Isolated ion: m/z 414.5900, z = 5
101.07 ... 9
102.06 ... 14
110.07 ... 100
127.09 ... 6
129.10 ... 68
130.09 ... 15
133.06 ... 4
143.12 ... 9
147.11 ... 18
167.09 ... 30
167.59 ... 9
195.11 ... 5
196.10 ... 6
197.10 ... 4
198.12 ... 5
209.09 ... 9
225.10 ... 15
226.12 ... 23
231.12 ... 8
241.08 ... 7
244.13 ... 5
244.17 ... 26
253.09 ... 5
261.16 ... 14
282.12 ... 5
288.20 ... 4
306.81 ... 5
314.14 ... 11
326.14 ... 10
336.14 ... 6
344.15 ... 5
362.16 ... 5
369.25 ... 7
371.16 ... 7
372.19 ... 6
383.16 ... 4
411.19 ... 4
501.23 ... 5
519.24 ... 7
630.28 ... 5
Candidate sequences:
1. HSHH[+57.0215]DKHEDNKQEENK | 0.20
2. HSHHDKH[+57.0215]EDNKQEENK | 0.10
3. something else | 0.70
The doubt is over which residue is modified.
Observed mass: 2067.914 Da
Annotated peaks, assuming the first: Q immonium 101.07, E immonium 102.06, H immonium 110.07, y1-H2O 129.10, y1-NH3 130.09, y1 147.11, a2 197.10, b2 225.10, y2-NH3 244.13, y2 261.16, b5(2+) 336.14, b3-H2O 344.15, b3 362.16, y3-H2O 372.19, prec-NH3(5+) 411.19, y4-H2O 501.23, y4 519.24, y5-NH3 630.28

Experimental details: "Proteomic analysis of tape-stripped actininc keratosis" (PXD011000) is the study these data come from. The sample under study is from Homo sapiens. Sample details: material: skin stratum corneum (tape strip); clinical group: actinic keratosis lesion. Digested with trypsin. MS instrument: Q Exactive | fragmentation: HCD.